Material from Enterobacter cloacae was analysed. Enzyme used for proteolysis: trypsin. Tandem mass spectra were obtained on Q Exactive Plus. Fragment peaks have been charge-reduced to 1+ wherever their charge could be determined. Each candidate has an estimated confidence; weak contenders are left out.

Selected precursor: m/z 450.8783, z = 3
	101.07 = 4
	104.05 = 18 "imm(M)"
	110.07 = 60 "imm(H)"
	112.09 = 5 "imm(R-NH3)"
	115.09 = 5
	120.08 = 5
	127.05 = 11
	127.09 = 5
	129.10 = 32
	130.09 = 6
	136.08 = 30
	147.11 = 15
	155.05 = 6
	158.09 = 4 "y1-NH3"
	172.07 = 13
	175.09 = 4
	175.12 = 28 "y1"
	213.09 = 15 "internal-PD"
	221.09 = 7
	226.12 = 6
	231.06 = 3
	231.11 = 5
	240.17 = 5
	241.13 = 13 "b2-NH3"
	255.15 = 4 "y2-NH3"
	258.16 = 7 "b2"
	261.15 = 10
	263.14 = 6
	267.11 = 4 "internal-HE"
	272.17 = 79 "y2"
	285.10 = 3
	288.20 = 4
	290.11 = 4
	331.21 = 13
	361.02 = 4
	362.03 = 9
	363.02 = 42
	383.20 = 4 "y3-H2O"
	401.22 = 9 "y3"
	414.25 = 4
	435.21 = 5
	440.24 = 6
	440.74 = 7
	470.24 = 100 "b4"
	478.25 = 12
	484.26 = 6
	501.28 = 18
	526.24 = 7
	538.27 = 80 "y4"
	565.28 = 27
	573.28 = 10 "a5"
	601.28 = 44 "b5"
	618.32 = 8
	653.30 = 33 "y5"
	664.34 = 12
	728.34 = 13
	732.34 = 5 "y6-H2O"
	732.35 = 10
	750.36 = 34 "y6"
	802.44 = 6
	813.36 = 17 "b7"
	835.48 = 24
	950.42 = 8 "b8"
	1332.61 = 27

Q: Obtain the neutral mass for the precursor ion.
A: 1349.613 Da, from (m/z − 1.00728) × 3.

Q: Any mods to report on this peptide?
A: Yes; deamidation on N7.

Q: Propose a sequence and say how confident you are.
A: TRPDMPN(+0.98)HEPR
Reliability: 99%